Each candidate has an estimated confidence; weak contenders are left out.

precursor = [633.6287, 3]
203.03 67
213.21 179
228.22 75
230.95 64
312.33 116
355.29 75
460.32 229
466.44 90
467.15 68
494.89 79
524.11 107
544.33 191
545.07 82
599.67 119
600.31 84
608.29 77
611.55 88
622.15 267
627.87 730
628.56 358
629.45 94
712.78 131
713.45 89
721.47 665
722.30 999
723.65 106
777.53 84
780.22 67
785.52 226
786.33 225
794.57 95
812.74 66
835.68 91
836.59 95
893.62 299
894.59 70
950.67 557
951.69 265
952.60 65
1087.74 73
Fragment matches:
460.32,y_5
230.95,y_5 2+
836.59,y_9
893.62,y_10
950.67,y_11
1087.74,y_12
544.33,y_12 2+
608.29,y_13 2+
721.47,y_15 2+
785.52,y_16 2+
812.74,b_7
777.53,b_15 2+
599.67,y_13-H2O 2+
213.21,b_2-H2O
312.33,b_3-H2O
794.57,b_7-H2O
494.89,b_9-H2O 2+
627.87,parent-H2O 3+
894.59,y_10 M+1
951.69,y_11 M+1
Top hit: ETVKPEQHGGGFGDNGGGR
Match confidence: almost certain
Modified residues: none
Chemical formula: C78H119N27O29
Precursor mass error: -1.3 ppm
Matched intensity: 57%
Peptide ends: one end was not made by the enzyme
Residues the ladder does not order: E1-V3, P5-E6, G11-D14, G16-R19

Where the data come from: Sample: Arabidopsis thaliana. The sample: genotype: DCS4 overexpression (Flag tag); treatment: immunoprecipitation bait DCS4 (Flag tag). Proteolytic enzyme: trypsin. The spectra come from Orbitrap Fusion, and fragmentation was by HCD. Low-resolution MS/MS; allow 0.5 m/z on fragment masses.